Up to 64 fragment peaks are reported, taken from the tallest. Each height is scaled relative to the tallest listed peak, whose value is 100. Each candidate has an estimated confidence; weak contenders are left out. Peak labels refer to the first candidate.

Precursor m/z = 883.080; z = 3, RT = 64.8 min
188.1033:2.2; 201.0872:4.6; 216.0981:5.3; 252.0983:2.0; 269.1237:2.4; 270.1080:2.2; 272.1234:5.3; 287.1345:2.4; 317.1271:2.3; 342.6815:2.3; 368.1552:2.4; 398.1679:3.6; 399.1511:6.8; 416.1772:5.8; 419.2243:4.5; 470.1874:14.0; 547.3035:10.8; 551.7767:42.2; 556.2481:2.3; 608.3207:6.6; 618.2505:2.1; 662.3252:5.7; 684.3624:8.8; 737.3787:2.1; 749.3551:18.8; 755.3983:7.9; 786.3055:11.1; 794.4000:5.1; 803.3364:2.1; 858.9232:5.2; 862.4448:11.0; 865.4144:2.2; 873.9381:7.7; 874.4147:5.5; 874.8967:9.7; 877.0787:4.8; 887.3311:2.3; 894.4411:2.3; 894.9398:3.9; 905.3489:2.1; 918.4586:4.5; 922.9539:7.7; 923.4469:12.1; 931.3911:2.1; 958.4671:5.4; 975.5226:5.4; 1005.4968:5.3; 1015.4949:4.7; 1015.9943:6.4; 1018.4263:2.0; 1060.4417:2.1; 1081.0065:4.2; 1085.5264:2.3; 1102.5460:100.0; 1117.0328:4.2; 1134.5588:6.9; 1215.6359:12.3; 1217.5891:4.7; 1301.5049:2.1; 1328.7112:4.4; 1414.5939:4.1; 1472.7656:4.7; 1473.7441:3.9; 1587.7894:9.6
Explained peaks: 547.3035 -> y5, 684.3624 -> y6 +H, 342.6815 -> y6^2, 755.3983 -> y7 +A, 918.4586 -> y8 +Y, 1005.4968 -> y9 +S, 1102.5460 -> y10 +P, 551.7767 -> y10^2, 1215.6359 -> y11 +L, 608.3207 -> y11^2, 1328.7112 -> y12 +L, 1472.7656 -> y14 +GS, 1587.7894 -> y15 +N[Deamidated], 794.4000 -> y15^2, 858.9232 -> y16^2 +E, 894.4411 -> y17^2 +A, 922.9539 -> y18^2 +G, 958.4671 -> y19^2 +A, 1015.4949 -> y20^2 +N, 1081.0065 -> y21^2 +M, 216.0981 -> b2 +QS, 287.1345 -> b3 +A, 416.1772 -> b4 +E, 618.2505 -> b6 +AM, 803.3364 -> b8 +NA, 931.3911 -> b10 +GA, 1060.4417 -> b11 +E, 1085.5264 -> y10-NH3, 269.1237 -> b3-H2O, 270.1080 -> b3-NH3, 398.1679 -> b4-H2O, 399.1511 -> b4-NH3, 470.1874 -> b5-NH3, 786.3055 -> b8-NH3, 1301.5049 -> b14-H2O, 1414.5939 -> b15-H2O, 188.1033 -> a2, 877.0787 -> precursor-H2O^3, 201.0872 -> internal AE, 272.1234 -> internal AEA, 317.1271 -> internal AMN, 556.2481 -> internal PSYAH, 894.9398 -> y17^2 M+1, 1015.9943 -> y20^2 M+1
Hits:
1) QSAEAMNAGAEN[Deamidated]GSLLPSYAHGMALR (85%)
Monoisotopic mass: 2646.2166 Da
Bond coverage: 19 of 25
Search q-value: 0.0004
Source protein: Probable sugar-binding periplasmic protein (Pden_3404, A1B7I1)
Location: 352-377
Order not shown by the fragments: Q1-S2, G13-S14, G22-R26

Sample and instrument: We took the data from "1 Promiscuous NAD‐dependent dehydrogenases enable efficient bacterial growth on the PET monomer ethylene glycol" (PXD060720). The sample was taken from Paracoccus denitrificans SD1. Sample details: material: cells. The enzyme used for digestion was trypsin. Instrument and fragmentation method: Orbitrap Exploris 480, HCD.